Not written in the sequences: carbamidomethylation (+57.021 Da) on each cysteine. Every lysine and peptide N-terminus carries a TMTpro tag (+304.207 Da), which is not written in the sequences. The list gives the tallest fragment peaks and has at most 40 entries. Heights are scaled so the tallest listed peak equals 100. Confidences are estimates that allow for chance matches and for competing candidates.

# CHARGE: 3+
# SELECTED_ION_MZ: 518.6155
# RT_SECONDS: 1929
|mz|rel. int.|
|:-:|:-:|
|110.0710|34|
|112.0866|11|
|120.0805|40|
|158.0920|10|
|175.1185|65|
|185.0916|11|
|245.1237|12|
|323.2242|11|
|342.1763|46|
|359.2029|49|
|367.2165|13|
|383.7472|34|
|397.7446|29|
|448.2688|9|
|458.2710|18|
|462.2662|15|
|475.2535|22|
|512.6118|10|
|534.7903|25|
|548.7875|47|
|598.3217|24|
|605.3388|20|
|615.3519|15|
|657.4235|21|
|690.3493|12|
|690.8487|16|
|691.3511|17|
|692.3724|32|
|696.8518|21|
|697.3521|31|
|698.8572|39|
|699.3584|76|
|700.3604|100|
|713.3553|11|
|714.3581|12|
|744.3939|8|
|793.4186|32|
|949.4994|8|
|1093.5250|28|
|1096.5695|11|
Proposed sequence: RGNETSFVPSR
Probability correct: 0.99
Modified residues: only the fixed ones
Chemical formula: C60[13C]7H109N19[15N]2O21
Mass error: -2.3 ppm
Share of listed intensity explained: 50%
Protein: Myosin-11 (MYH11, P35749)
Position in protein: 1930-1940
Protein's organism: Homo sapiens
Observed mass: 1552.825 Da
Order not fixed by the main ion series: G2-E4, P9-S10
Ion assignments:
* 175.12 = y1
* 359.20 = y3
* 548.79 = b7^2
* 342.18 = y3-NH3
* 120.08 = imm F
* 692.37 = y6
* 793.42 = y7
* 1093.53 = y10
* 598.32 = b8^2
* 475.25 = b6^2
* 605.34 = y5
* 458.27 = y4
* 615.35 = b3-NH3
* 245.12 = y2-NH3
* 112.09 = imm R-NH3
* 1096.57 = b7
* 185.09 = internal PS
* 158.09 = y1-NH3
* 512.61 = prec-H2O^3
* 949.50 = b6
* 744.39 = b4-NH3

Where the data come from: Taxonomy: Homo sapiens. The digesting enzyme was trypsin. Note that the data were acquired on Orbitrap Exploris 480 with HCD fragmentation.